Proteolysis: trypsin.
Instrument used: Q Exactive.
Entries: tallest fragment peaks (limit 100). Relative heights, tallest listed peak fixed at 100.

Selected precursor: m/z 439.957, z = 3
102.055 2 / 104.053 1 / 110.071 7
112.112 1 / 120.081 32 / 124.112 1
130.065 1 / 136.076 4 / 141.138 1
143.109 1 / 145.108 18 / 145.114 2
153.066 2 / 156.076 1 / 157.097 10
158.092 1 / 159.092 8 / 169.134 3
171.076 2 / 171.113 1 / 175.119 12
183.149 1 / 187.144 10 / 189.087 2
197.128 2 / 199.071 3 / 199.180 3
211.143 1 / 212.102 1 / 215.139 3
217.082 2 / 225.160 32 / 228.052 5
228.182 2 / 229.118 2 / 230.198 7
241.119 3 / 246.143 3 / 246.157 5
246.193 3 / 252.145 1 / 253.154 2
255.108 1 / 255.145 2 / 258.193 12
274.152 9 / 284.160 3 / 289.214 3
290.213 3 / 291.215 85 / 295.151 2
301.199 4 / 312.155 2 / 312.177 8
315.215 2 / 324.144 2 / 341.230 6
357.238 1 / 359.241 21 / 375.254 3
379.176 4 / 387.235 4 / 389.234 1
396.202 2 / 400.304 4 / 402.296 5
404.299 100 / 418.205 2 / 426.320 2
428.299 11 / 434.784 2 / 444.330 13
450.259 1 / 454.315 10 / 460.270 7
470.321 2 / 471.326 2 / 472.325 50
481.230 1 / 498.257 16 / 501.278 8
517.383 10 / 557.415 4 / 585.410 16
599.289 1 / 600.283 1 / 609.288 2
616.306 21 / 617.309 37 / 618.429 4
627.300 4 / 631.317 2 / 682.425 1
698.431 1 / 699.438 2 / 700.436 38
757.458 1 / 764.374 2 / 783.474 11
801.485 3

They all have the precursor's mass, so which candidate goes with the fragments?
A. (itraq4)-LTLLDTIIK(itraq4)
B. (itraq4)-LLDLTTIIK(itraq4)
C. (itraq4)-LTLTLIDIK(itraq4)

(itraq4)-LTLLDTIIK(itraq4), option A. b and y ions matched in the spectrum: 10 for A, 7 for B and 5 for C.

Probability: 99%
Peaks accounted for:
145.108: intact tag
187.144: int. TL-CO
189.087: int. DT-CO
197.128: int. TL-H2O
199.071: int. DT-H2O
215.139: int. TL
217.082: int. DT
229.118: int. LD
230.198: a1
258.193: b1
291.215: y1
341.230: b2-H2O
359.241: b2
404.299: y2
444.330: a3
454.315: b3-H2O
472.325: b3
517.383: y3
557.415: a4
585.410: b4
618.429: y4
682.425: b5-H2O
700.436: b5
783.474: b6-H2O
801.485: b6